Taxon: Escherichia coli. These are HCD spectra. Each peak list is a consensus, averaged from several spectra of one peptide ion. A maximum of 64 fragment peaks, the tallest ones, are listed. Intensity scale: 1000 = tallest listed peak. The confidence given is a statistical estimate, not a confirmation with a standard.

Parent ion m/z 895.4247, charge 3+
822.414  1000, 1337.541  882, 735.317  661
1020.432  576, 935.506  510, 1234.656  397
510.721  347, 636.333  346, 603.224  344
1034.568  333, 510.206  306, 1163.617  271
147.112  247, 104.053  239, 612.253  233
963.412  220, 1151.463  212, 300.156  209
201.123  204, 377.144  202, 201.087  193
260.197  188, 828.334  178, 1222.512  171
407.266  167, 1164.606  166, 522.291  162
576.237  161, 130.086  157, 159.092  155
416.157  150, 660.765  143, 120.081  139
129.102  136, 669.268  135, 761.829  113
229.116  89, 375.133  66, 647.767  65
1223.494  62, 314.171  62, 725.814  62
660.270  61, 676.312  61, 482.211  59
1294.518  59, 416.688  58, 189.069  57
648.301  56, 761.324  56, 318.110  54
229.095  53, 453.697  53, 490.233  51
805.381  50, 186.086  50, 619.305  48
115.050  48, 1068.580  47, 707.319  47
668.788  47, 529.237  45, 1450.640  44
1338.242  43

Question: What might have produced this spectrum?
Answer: (carb)-ANSGHPGAPMGMADIAEVLWNDFLK
Estimated probability: 0.99
Next best: none

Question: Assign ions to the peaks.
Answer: 147.112 y1; 260.197 y2; 407.266 y3; 522.291 y4; 636.333 y5; 822.414 y6; 935.506 y7; 1034.568 y8; 1163.617 y9; 1234.656 y10; 115.050 b1; 229.095 b2; 510.206 b5; 735.317 b8; 416.688 b9++; 963.412 b10; 482.211 b10++; 1020.432 b11; 510.721 b11++; 1151.463 b12; 576.237 b12++; 1222.512 b13; 1337.541 b14; 669.268 b14++; 1450.640 b15; 725.814 b15++; 761.324 b16++; 129.102 y1-H2O; 130.086 y1-NH3; 619.305 y5-NH3; 805.381 y6-NH3; 660.270 b14-H2O++; 660.765 b14-NH3++; 707.319 a8; 189.069 int MG; 201.087 int AE; 201.123 int DI-CO; 229.116 int DI; 300.156 int ADI; 314.171 int IAE; 318.110 int MAD; 375.133 int GMAD; 377.144 int NDF; 416.157 int WND; 490.233 int NDFL; 529.237 int LWND; 603.224 int PMGMAD; 104.053 imm(M); 120.081 imm(F); 159.092 imm(W); 1164.606 y9 M+1

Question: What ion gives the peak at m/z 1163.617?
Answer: m/z 1163.617 corresponds to y9, i.e. the last 9 residues (EVLWNDFLK), charge 1+.

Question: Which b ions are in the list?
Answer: b1, b2, b5, b8, b9, b10, b11, b12, b13, b14, b15 and b16.